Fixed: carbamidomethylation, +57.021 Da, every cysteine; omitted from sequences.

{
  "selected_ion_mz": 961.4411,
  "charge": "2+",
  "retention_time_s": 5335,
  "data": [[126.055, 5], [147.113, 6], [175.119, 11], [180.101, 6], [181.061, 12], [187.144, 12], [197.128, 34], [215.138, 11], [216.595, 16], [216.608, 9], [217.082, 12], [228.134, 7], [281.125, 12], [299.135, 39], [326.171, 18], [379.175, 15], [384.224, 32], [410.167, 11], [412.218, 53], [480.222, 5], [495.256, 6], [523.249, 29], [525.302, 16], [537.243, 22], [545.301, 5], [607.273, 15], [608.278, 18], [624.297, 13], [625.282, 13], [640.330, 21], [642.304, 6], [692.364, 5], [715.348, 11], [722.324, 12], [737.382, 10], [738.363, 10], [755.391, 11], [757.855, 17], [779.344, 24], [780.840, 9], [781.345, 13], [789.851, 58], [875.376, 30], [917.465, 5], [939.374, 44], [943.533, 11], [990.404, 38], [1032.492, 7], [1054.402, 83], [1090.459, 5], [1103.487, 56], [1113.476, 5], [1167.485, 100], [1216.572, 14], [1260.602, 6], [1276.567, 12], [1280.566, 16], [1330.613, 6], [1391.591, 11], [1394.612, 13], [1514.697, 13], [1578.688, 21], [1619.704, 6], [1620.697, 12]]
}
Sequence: LTEPSNILDCGNAGTGM(ox)R
Probability correct: 0.99
Elemental formula: C76H128N24O30S2; Calculated mass: 1920.8670 Da; Explained intensity: 79%; Bonds covered: 14 of 17; Precursor neutral mass: 1920.868 Da
Fragment matches: 175.119 y1 | 187.144 a2 | 197.128 b2-18 | 215.138 b2 | 228.134 NI internal | 281.125 PSN-18 internal | 299.135 PSN internal | 326.171 b3-18 | 379.175 y3 | 412.218 PSNI internal | 480.222 y4 | 525.302 PSNIL internal | 537.243 y5 | 608.278 y6 | 624.297 b6-18 | 625.282 b6-17 | 640.330 PSNILD internal | 642.304 b6 | 715.348 y8-64 | 722.324 y7 | 737.382 b7-18 | 738.363 b7-17 | 755.391 b7 | 757.855 y15-64(2+) | 779.344 y8 | 780.840 y15-18(2+) | 781.345 y15-17(2+) | 789.851 y15(2+) | 875.376 y9-64 | 939.374 y9 | 990.404 y10-64 | 1054.402 y10 | 1103.487 y11-64 | 1167.485 y11 | 1216.572 y12-64 | 1280.566 y12 | 1330.613 y13-64 | 1394.612 y13 | 1514.697 y15-64 | 1578.688 y15

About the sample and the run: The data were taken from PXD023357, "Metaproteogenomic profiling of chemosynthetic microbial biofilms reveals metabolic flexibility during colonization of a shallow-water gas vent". The sample: organism: microbial mat metagenome (Epsilon- and Gammaproteobacteria); material: filamentous microbial biofilm; setting: shallow-water marine gas vent, about 3 m depth; extract: total protein, Laemmli buffer and urea, in-gel trypsin digest; method: label-free nanoLC-MS/MS, C18, Q Exactive HF, data-dependent acquisition. Cleavage enzyme: trypsin.